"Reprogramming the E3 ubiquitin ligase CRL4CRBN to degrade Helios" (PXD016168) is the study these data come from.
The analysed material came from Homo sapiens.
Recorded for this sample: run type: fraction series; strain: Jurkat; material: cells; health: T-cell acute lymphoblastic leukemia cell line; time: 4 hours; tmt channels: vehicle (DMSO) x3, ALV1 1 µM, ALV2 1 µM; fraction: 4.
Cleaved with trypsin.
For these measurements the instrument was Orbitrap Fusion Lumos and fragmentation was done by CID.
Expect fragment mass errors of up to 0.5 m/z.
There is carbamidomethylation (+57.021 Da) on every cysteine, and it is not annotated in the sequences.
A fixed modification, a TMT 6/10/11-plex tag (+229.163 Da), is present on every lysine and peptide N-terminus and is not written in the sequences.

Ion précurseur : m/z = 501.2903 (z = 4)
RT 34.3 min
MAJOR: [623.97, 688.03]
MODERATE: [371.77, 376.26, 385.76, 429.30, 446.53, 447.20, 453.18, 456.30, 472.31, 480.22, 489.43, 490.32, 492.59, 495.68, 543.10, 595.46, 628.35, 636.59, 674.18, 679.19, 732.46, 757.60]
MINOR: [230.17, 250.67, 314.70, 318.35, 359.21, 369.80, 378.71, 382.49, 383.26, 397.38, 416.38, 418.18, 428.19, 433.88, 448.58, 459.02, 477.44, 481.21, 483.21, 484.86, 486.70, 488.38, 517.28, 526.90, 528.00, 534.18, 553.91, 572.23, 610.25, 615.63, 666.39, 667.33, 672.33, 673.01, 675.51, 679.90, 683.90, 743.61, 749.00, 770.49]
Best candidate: AQAQQGHRPYFLK, very strong
Mods: only the fixed ones; Chemical formula: C86[13C]8H146N24[15N]2O22; Calculated mass: 2001.1314 Da; Species: Homo sapiens; Order not shown by the fragments: A1-Q2, A3-Q4, P9-Y10
Annotation: 376.26 y1; 489.43 y2; 636.59 y3; 526.90 y6++; 595.46 y7++; 623.97 y8++; 688.03 y9++; 429.30 b2; 628.35 b4; 553.91 b8++; 683.90 b10++; 757.60 b11++; 472.31 a3 or y2-NH3